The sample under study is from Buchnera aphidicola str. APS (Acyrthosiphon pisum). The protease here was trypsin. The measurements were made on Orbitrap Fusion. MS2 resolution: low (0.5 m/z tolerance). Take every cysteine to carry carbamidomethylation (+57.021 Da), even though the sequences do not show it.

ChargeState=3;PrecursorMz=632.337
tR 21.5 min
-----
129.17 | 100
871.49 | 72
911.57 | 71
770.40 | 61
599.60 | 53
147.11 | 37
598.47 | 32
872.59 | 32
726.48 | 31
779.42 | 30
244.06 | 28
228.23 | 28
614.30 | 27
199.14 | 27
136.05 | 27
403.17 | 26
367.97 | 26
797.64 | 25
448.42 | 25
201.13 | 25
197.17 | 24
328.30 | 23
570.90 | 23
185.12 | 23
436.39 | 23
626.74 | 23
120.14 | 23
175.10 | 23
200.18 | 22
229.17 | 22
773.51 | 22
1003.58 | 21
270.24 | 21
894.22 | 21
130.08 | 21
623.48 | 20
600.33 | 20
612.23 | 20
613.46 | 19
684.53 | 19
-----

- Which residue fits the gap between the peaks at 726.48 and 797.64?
  The match is alanine (A): gap 71.16, residue mass 71.04.

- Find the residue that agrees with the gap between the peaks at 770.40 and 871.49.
  Observed difference: 101.09. Matching residue: threonine (T). Residue mass: 101.05.

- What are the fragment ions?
  * 147.11 = y1
* 199.14 = y3^2
* 770.40 = y7
* 871.49 = y8
* 436.39 = y8^2
* 726.48 = b6
* 797.64 = b7
* 911.57 = b8
* 129.17 = y1-H2O
* 779.42 = b7-H2O
* 328.30 = a3
* 598.47 = y5 or b5
* 626.74 = prec-H2O^3
* 872.59 = y8+i

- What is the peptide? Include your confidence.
  KLNLEQANITGDSNHIK
ID confidence: 0.99

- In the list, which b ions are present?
  b6, b7 and b8.

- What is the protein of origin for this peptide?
  Uncharacterized protein BU385 (BU385, P57465), residues 13 to 29.